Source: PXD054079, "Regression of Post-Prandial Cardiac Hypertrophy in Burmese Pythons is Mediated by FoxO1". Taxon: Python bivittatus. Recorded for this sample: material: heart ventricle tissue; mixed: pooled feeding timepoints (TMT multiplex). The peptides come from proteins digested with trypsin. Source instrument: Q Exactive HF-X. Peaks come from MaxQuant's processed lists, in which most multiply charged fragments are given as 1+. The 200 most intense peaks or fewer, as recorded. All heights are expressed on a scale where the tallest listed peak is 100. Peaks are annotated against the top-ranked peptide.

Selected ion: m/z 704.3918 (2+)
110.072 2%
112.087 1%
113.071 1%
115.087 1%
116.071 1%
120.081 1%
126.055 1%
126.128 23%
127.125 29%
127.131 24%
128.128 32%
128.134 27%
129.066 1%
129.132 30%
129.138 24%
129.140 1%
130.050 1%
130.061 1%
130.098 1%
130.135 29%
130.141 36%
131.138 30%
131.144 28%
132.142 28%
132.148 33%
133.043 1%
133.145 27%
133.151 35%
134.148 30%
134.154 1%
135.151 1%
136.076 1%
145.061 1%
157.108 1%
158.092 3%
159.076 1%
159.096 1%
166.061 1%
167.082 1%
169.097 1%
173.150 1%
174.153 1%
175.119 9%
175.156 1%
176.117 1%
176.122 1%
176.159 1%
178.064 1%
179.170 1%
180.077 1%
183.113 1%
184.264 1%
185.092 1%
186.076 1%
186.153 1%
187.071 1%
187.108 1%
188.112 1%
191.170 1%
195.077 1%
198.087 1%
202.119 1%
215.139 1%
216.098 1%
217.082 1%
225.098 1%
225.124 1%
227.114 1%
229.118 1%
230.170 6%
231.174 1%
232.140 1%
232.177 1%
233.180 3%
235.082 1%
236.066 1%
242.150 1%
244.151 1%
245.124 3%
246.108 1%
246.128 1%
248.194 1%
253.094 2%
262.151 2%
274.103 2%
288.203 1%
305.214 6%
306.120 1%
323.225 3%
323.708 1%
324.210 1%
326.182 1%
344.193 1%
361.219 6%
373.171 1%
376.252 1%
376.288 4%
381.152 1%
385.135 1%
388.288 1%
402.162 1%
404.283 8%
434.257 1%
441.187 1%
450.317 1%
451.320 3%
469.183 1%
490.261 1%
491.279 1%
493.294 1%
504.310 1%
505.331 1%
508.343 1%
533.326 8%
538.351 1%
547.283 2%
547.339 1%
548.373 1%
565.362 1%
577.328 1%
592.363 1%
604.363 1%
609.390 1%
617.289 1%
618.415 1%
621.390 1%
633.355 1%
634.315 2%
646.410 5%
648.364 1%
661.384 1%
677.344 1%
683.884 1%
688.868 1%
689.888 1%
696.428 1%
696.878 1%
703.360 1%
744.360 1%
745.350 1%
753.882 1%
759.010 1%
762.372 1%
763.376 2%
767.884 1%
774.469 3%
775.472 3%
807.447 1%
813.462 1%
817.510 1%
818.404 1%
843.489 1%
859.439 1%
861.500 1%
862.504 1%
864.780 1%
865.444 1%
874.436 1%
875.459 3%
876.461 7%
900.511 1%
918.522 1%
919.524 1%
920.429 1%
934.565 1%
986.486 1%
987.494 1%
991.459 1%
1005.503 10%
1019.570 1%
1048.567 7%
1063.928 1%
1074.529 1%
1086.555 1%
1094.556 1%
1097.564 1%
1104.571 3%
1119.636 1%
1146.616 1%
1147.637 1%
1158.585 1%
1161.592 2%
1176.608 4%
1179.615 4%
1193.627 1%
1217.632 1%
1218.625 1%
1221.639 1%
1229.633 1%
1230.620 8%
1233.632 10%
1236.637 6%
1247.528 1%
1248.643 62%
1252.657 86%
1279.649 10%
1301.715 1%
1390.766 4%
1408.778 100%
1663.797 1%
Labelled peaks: 112.09 -> immonium R-NH3; 126.13 -> reporter; 127.13 -> reporter; 127.13 -> reporter; 128.13 -> reporter; 128.13 -> reporter; 129.13 -> reporter; 129.14 -> reporter; 129.14 -> reporter; 130.14 -> reporter; 130.14 -> reporter; 131.14 -> reporter; 131.14 -> reporter; 132.14 -> reporter; 132.15 -> reporter; 133.15 -> reporter; 133.15 -> reporter; 134.15 -> reporter; 134.15 -> reporter; 135.15 -> reporter; 157.11 -> y1-H2O; 158.09 -> y1-NH3; 159.10 -> y1-NH3+i; 175.12 -> y1; 176.12 -> y1+i; 245.12 -> y2-NH3; 246.13 -> y2-NH3+i; 262.15 -> y2; 305.21 -> cleaved tag; 344.19 -> y3-NH3; 361.22 -> y3; 376.29 -> a1; 404.28 -> b1; 490.26 -> y4; 505.33 -> a2; 533.33 -> b2; 547.28 -> y5; 617.29 -> y6-NH3; 618.42 -> a3; 634.32 -> y6; 646.41 -> b3; 744.36 -> y7-H2O; 745.35 -> y7-NH3; 762.37 -> y7; 774.47 -> b4; 775.47 -> b4+i; 843.49 -> b5-H2O; 861.50 -> b5; 875.46 -> y8; 900.51 -> b6-H2O; 918.52 -> b6; 986.49 -> y9-H2O
First choice: (+304.21)-VEIQSGEVSR [high]
Monoisotopic mass: 1406.7690 Da | Precursor mass error: +0.0 ppm | Matched intensity: 57% | Bond coverage: 9 of 9 | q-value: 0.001 | Organism: Python bivittatus | Neutral mass: 1406.769 Da